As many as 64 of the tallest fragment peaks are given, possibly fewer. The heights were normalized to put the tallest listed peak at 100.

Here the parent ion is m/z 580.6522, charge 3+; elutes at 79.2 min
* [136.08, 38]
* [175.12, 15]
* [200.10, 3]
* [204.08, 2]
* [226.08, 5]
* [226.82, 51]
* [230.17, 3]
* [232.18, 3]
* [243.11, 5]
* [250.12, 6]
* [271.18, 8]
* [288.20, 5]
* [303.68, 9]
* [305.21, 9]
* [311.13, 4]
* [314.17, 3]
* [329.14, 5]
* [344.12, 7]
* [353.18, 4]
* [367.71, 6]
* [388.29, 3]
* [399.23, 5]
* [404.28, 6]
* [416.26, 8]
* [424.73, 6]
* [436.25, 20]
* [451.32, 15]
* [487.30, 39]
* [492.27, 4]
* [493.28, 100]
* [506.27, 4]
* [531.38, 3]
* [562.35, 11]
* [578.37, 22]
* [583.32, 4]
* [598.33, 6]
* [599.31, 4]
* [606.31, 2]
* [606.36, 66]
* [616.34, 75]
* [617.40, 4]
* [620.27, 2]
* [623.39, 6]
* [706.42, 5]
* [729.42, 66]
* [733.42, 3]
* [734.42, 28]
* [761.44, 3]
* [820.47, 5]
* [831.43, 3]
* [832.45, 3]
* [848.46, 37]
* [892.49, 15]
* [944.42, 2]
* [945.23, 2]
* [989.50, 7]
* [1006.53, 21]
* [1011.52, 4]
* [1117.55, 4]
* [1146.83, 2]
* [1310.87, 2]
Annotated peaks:
- y1, 175.12
- y2, 288.20
- y3, 416.26
- y4, 487.30
- y5, 616.34
- y6, 729.42
- y7, 892.49
- y8, 1006.53
- b1, 436.25
- b2, 493.28
- b3, 606.36
- b4, 734.42
- b5, 848.46
- b6, 1011.52
- y2-NH3, 271.18
- y3-NH3, 399.23
- y5-NH3, 599.31
- y8-NH3, 989.50
- y9-NH3, 1117.55
- b5-NH3, 831.43
- a3, 578.37
- a4, 706.42
- a5, 820.47
- int. AQ, 200.10
- int. QN, 243.11
- int. LQ[+0.9840]A, 314.17
- int. Q[+0.9840]AQ, 329.14
- imm. Y, 136.08
- tag ion, 305.21
First choice: [+304.2071]-MGLQNYLQ[+0.9840]AQIR
Estimated confidence: 99%
Close rivals: none
Theoretical neutral mass: 1738.9361 Da
Mass error: -0.8 ppm
Share of listed intensity explained: 76%
Backbone bonds with an ion: 11 of 11
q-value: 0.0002
Measured neutral mass: 1738.935 Da
Stretches of unproven order: none

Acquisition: Cleavage enzyme: trypsin. The data come from Orbitrap Fusion Lumos.